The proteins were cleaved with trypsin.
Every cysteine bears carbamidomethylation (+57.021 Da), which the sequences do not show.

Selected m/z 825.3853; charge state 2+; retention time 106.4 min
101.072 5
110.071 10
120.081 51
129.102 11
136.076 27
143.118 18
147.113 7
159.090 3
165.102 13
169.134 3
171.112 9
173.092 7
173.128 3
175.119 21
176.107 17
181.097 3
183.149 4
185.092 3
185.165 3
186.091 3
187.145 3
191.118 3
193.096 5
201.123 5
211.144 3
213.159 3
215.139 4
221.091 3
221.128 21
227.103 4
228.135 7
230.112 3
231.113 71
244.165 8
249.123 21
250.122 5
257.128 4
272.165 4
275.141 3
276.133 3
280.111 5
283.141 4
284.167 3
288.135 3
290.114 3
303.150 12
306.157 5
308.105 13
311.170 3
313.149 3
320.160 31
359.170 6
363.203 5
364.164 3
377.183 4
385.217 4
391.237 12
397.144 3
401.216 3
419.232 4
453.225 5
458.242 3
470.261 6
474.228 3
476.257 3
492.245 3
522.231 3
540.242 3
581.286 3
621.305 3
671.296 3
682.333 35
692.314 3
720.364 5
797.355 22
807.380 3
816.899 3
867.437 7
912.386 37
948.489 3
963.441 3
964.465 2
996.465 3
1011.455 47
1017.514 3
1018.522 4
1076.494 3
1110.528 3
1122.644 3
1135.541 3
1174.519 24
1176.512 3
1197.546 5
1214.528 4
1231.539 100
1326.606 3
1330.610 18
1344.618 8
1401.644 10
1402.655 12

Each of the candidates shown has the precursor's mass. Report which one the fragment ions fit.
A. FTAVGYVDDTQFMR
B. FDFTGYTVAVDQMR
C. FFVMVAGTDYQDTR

(A)
Matches (b and y ions) = 17 for A, 3 for B and 2 for C.

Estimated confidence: 0.99
Assigned peaks: y1 (175.119), y2 (306.157), y3 (453.225), y4 (581.286), y5 (682.333), y6 (797.355), y7 (912.386), y8 (1011.455), y9 (1174.519), y10 (1231.539), y11 (1330.610), y12 (1401.644), b2 (249.123), b3 (320.160), b4 (419.232), b11 (1197.546), b12 (1344.618), y12-H2O++ (692.314), b2-H2O (231.113), b4-H2O (401.216), b5-H2O (458.242), b6-H2O (621.305), b7-H2O (720.364), b12-H2O (1326.606), a2 (221.128), internal-AV-CO (143.118), internal-AV (171.112), internal-TA (173.092), internal-GY-CO (193.096), internal-GY (221.091), internal-AVG (228.135), internal-TQ (230.112), internal-QF (276.133), internal-TQF-H2O (359.170), internal-TQF (377.183), imm(Q) (101.072), imm(F) (120.081), imm(Y) (136.076), y12 13C (1402.655)